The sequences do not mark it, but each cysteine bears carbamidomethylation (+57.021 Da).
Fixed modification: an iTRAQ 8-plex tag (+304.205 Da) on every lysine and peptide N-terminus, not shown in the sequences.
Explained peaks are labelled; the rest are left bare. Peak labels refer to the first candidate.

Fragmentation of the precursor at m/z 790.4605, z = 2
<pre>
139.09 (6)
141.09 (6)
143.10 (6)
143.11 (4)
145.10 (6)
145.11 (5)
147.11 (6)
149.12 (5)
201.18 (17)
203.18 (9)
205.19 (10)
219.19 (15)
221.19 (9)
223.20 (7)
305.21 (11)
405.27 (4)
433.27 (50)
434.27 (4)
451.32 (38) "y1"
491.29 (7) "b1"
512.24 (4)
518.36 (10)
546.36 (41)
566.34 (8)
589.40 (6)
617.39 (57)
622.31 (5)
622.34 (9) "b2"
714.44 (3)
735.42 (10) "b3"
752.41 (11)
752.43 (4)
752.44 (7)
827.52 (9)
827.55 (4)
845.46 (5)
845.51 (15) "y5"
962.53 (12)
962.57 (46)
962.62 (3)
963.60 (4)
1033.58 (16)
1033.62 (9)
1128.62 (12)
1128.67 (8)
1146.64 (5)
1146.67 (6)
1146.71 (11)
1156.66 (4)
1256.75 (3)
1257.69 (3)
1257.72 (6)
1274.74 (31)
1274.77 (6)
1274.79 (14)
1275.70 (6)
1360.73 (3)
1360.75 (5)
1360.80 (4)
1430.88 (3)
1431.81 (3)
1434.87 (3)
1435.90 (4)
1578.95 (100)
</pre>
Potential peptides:
1) WMIPPEAK - 60%
Observed mass: 1578.906 Da

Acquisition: Species: Felis catus. Experimental condition: time: 7 days post-infection. Proteins were proteolysed with trypsin. Which instrument? TripleTOF 5600.